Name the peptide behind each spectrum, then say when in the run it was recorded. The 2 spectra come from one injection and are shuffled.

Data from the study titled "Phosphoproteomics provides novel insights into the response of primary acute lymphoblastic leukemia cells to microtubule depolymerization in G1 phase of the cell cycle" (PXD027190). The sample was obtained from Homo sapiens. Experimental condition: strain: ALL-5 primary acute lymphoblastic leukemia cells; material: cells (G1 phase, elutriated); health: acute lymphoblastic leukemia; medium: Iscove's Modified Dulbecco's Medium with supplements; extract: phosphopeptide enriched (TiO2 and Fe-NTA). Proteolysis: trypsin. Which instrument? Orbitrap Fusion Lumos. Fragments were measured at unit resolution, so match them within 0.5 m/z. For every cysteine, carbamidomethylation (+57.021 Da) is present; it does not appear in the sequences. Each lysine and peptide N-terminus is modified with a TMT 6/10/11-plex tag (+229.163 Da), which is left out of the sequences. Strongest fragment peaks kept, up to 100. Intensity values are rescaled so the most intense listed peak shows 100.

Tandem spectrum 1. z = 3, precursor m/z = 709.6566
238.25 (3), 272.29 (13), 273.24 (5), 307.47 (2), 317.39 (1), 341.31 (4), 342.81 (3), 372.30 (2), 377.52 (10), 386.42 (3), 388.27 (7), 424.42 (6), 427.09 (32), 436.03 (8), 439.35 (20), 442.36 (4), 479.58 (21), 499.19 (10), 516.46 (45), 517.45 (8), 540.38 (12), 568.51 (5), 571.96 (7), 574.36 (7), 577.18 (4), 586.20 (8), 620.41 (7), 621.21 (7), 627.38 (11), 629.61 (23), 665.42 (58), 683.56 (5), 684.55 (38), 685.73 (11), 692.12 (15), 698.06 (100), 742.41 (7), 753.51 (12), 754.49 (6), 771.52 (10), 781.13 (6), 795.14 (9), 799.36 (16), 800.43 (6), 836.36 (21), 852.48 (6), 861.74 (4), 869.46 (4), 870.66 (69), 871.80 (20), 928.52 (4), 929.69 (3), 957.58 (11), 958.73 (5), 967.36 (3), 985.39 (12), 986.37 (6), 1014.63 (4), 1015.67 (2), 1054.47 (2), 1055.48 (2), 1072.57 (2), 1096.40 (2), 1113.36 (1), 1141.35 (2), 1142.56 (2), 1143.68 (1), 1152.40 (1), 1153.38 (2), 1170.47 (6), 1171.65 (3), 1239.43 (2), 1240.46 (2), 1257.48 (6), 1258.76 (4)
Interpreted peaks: 272.29 -> y2, 317.39 -> b1, 341.31 -> y3-H3PO4, 388.27 -> b2, 436.03 -> y8++ or b8++, 439.35 -> y3, 442.36 -> y4-H3PO4, 479.58 -> b9++, 499.19 -> b10-H2O++, 516.46 -> b4, 517.45 -> b4 iso1, 540.38 -> y4, 571.96 -> b11++, 627.38 -> y5, 629.61 -> b12++ or y12++, 684.55 -> b6, 685.73 -> b6 iso1, 753.51 -> b7-H2O, 754.49 -> b7-H2O iso1, 771.52 -> b7, 799.36 -> y7, 800.43 -> y7 iso1, 852.48 -> y8-H2O, 870.66 -> b8 or y18++, 957.58 -> b9, 958.73 -> b9 iso1, 985.39 -> y9, 986.37 -> y9 iso1, 1014.63 -> b10, 1072.57 -> y11-H3PO4, 1170.47 -> y11, 1171.65 -> y11 iso1, 1257.48 -> y12, 1258.76 -> y13-H3PO4
Candidate sequences:
* SAGAPASVSGQDADGSTS(ph)PR (95%)
Elution time: 16.2 minutes

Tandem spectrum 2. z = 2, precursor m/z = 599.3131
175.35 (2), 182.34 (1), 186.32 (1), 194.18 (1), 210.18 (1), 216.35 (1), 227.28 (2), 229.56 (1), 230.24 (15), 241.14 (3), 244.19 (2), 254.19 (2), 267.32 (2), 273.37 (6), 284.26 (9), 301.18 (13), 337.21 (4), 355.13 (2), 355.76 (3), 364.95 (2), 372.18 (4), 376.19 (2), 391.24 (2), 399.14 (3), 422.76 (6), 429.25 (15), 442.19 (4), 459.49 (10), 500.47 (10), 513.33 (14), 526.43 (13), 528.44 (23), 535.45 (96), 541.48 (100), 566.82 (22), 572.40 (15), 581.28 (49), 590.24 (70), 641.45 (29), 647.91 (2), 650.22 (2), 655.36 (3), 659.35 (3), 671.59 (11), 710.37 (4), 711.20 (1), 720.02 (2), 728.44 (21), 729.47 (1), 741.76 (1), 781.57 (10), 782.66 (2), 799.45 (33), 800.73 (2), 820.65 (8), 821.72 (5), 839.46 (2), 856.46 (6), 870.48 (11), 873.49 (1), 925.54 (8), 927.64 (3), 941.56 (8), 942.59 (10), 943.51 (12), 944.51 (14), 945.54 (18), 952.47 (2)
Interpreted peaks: 230.24 -> y5-H3PO4++, 244.19 -> y2-H3PO4, 301.18 -> b1 or y3-H3PO4, 372.18 -> y4-H3PO4, 376.19 -> y7-H2O++, 399.14 -> y3, 429.25 -> b2, 500.47 -> a3, 528.44 -> b3, 572.40 -> y6-H3PO4, 590.24 -> prec-H2O++, 641.45 -> b4, 710.37 -> b5-H2O, 711.20 -> b5-H2O iso1, 728.44 -> b5, 729.47 -> b5 iso1, 799.45 -> b6 or y8-H3PO4, 856.46 -> b7, 925.54 -> b8-H3PO4
Candidate sequences:
* AQVLSAGS(ph)R (99%)
Elution time: 18.0 minutes